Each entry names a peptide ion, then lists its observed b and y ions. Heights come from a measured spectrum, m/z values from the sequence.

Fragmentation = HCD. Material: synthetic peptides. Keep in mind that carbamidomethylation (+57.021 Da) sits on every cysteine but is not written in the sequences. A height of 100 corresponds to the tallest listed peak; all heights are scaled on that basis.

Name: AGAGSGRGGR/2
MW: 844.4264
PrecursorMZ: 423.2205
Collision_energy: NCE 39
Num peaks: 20
129.066 100 b2
175.119 80 y1
200.103 28 b3
232.140 6 y2
251.646 10 y5++
257.124 13 b4
289.162 43 y3
295.162 8 y6++
323.673 19 y7++
344.156 3 b5
359.191 38 y8++
387.702 71 y9++
502.284 5 y5
557.279 8 b7
589.316 5 y6
614.300 3 b8
646.338 11 y7
671.322 14 b9
717.375 5 y8
774.397 4 y9

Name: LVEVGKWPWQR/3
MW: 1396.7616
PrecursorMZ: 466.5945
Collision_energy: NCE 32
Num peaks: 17
175.119 8 y1
213.160 18 b2
293.658 3 y4++
303.178 5 y2
342.202 4 b3
386.698 3 y5++
450.746 4 y6++
479.256 9 y7++
489.257 7 y3
528.791 9 y8++
586.310 100 y4
593.312 11 y9++
642.846 5 y10++
772.389 48 y5
900.484 3 y6
957.505 17 y7
1056.574 2 y8

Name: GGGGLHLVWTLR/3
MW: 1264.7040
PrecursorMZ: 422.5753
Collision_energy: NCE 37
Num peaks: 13
115.050 66 b2
172.072 4 b3
175.119 70 y1
229.093 3 b4
288.203 30 y2
389.251 75 y3
462.774 21 y7++
575.330 94 y4
576.338 28 y10++
592.320 7 b7
674.398 100 y5
787.482 93 y6
924.541 18 y7

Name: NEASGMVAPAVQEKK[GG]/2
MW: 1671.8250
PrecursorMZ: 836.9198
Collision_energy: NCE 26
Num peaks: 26
244.093 22 b2
261.156 5 y1
315.130 19 b3
389.251 8 y2
402.162 8 b4
459.183 3 b5
492.777 2 y8++
518.293 6 y3
590.224 16 b6
646.352 12 y4
679.858 2 y12++
689.292 15 b7
715.377 9 y13++
745.420 5 y5
760.329 16 b8
779.898 7 y14++
816.457 4 y6
913.510 100 y7
928.419 2 b10
984.547 76 y8
1027.488 5 b11
1083.616 37 y9
1214.656 9 y10
1271.678 20 y11
1358.710 21 y12
1429.747 6 y13

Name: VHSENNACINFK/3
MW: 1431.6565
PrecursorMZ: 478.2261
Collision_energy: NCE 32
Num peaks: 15
147.113 16 y1
237.135 41 b2
261.158 2 y4++
284.130 4 b5++
294.181 36 y2
324.167 10 b3
341.151 12 b6++
376.670 11 b7++
408.224 56 y3
453.209 12 b4
521.308 68 y4
567.252 36 b5
681.339 100 y5
866.419 1 y7
912.363 1 b8

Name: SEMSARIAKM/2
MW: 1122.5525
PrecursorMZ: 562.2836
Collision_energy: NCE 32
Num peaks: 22
150.058 18 y1
217.082 94 b2
278.153 22 y2
331.650 3 b6++
348.122 6 b3
349.190 6 y3
388.192 1 b7++
388.726 4 y7++
435.154 2 b4
454.246 25 y8++
462.274 2 y4
487.758 3 b9++
518.768 7 y9++
618.376 7 y5
662.293 17 b6
689.413 19 y6
775.377 13 b7
776.445 84 y7
846.414 53 b8
907.485 100 y8
974.509 20 b9
1036.528 2 y9

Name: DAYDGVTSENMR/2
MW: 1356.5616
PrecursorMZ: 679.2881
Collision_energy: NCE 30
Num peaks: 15
175.119 9 y1
187.071 15 b2
350.135 9 b3
420.202 6 y3
465.162 5 b4
522.183 6 b5
549.245 9 y4
586.256 3 y10++
621.251 3 b6
636.277 27 y5
737.325 100 y6
836.393 15 y7
893.415 58 y8
1008.441 53 y9
1171.505 7 y10

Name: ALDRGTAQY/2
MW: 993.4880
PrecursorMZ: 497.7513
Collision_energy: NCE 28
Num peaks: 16
182.081 64 y1
185.128 13 b2
300.155 2 b3
307.666 1 b6++
310.140 9 y2
343.185 6 b7++
381.177 2 y3
407.214 16 b8++
456.257 5 b4
513.278 3 b5
614.326 27 b6
685.363 83 b7
695.347 3 y6
810.374 21 y7
813.421 100 b8
923.458 1 y8

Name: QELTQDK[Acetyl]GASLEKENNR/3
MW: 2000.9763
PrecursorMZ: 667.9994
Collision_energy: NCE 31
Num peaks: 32
175.119 4 y1
258.108 29 b2
289.162 4 y2
330.675 7 y5++
371.193 12 b3
395.196 5 y6++
403.205 14 y3
451.738 7 y7++
472.240 3 b4
495.254 19 y8++
530.773 12 y9++
532.247 33 y4
550.765 2 b10++
559.283 45 y10++
600.299 1 b5
644.336 70 y11++
660.342 36 y5
701.850 99 y12++
715.326 6 b6
765.879 52 y13++
789.385 39 y6
816.403 100 y14++
872.945 57 y15++
885.431 2 b7
902.469 18 y7
937.466 8 y16++
989.501 34 y8
1060.538 11 y9
1100.522 3 b10
1117.560 28 y10
1287.665 5 y11
1402.692 5 y12

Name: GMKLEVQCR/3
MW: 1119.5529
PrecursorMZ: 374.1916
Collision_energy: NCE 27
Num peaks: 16
175.119 17 y1
189.069 5 b2
232.108 3 y3++
280.149 3 b5++
281.642 2 y4++
317.164 4 b3
335.150 63 y2
430.248 18 b4
463.208 100 y3
466.753 33 y7++
532.273 4 y8++
559.291 53 b5
562.277 22 y4
658.359 8 b6
691.319 18 y5
804.403 18 y6

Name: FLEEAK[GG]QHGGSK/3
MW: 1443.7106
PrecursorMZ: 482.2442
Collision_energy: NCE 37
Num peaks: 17
147.113 31 y1
234.145 20 y2
261.160 59 b2
291.166 26 y3
348.188 100 y4
390.202 3 b3
428.225 20 y7++
463.744 35 y8++
485.247 81 y5
528.265 12 y9++
592.786 12 y10++
613.305 31 y6
649.328 5 y11++
855.443 18 y7
926.480 23 y8
1055.523 9 y9
1184.565 3 y10

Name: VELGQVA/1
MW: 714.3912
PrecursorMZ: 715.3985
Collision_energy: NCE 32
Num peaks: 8
189.123 14 y2
229.118 100 b2
317.182 11 y3
342.202 31 b3
399.224 18 b4
487.287 7 y5
527.282 41 b5
626.351 18 b6